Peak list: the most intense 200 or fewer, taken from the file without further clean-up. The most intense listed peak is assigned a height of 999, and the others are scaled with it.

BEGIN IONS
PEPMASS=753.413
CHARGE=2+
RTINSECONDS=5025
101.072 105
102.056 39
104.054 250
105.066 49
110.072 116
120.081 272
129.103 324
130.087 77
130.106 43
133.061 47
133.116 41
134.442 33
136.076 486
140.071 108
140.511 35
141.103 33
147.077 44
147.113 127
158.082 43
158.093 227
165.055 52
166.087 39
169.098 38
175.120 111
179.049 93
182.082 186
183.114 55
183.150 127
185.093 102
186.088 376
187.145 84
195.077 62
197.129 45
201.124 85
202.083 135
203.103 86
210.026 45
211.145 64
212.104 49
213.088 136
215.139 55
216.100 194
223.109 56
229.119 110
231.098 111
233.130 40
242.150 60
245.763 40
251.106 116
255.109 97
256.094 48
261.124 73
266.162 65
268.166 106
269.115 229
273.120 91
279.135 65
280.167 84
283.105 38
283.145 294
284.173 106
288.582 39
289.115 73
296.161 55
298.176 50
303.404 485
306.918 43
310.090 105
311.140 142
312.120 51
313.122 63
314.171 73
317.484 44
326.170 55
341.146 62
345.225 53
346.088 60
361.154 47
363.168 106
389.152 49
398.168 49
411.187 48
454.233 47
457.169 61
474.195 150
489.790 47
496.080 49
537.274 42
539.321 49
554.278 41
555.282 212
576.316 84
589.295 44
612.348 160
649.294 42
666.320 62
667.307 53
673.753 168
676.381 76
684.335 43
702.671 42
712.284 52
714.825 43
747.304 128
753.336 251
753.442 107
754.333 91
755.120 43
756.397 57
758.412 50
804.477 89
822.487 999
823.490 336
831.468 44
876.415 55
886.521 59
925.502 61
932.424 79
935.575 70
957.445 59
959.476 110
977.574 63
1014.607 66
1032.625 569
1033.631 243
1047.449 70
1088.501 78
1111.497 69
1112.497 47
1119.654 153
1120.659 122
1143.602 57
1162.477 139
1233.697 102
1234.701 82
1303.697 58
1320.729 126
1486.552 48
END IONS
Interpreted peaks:
- H immonium, 110.072
- y1-H2O, 129.103
- y1-NH3, 130.087
- y1-H2O M+1, 130.106
- y1, 147.113
- a2, 158.093
- b2, 186.088
- b3-H2O, 255.109
- b3-NH3, 256.094
- y2-H2O, 266.162
- internal PLG, 268.166
- b3, 273.120
- internal SPI-H2O, 280.167
- y2, 284.173
- internal SNS, 289.115
- internal SPI, 298.176
- b5-NH3, 457.169
- b5, 474.195
- internal PLGSLA, 539.321
- y6, 612.348
- b7-H2O, 666.320
- b7-NH3, 667.307
- b7, 684.335
- y8-H2O, 804.477
- y8, 822.487
- y8 M+1, 823.490
- y9, 935.575
- y10-H2O, 1014.607
- y10, 1032.625
- y10 M+1, 1033.631
- y11, 1119.654
- y11 M+1, 1120.659
- y12, 1233.697
- y12 M+1, 1234.701
- y13-NH3, 1303.697
- y13, 1320.729
Shortlist:
  NASNSPIPLGSLAHK: 99%
Calculated mass: 1504.7998 Da; Explained intensity: 38%; Backbone bonds with an ion: 9 of 14; Termini: one end was not made by the enzyme

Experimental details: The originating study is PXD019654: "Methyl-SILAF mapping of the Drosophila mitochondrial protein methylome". Sample species: Drosophila melanogaster. The proteins had been digested by trypsin. Peptides were fragmented with HCD.